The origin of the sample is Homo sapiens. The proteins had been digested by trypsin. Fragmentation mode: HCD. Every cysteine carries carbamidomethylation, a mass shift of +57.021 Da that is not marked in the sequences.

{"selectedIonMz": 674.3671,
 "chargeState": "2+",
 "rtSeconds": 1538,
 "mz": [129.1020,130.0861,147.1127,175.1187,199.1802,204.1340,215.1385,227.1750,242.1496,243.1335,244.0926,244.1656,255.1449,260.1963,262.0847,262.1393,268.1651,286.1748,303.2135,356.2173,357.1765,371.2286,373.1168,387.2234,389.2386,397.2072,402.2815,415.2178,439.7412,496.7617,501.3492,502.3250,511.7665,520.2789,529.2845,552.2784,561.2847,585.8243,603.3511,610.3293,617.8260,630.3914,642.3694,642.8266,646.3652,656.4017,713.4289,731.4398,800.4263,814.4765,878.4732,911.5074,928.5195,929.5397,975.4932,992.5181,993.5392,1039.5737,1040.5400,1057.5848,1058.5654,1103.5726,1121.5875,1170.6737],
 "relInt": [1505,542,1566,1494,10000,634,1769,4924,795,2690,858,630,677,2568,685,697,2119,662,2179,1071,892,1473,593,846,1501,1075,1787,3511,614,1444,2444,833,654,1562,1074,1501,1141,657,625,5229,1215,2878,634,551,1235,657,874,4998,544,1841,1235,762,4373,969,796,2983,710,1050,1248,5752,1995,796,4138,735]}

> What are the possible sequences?
LLENM(+15.99)TEVVRK
Confidence: 99%
Competing matches: none

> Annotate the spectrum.
ion	m/z
a2	199.1802
y6	731.4398
b2	227.1750
y8-CH4SO	928.5195
y8	992.5181
y5	630.3914
int. LE	243.1335
y4	501.3492
y2	303.2135
y7-CH4SO	814.4765
y3	402.2815
int. LE-CO	215.1385
y1	147.1127
y1-H2O	129.1020
y9-H2O++	552.2784
y8++	496.7617
y7	878.4732
y10++	617.8260
y9++	561.2847
y9-CH4SO++	529.2845
b3	356.2173
int. LEN	357.1765
y6-H2O	713.4289
int. EN	244.0926
y8-NH3	975.4932
int. NM(+15.99)	262.0847
y10-CH4SO++	585.8243
parent-CH4SO++	642.3694
y7++	439.7412
y1-NH3	130.0861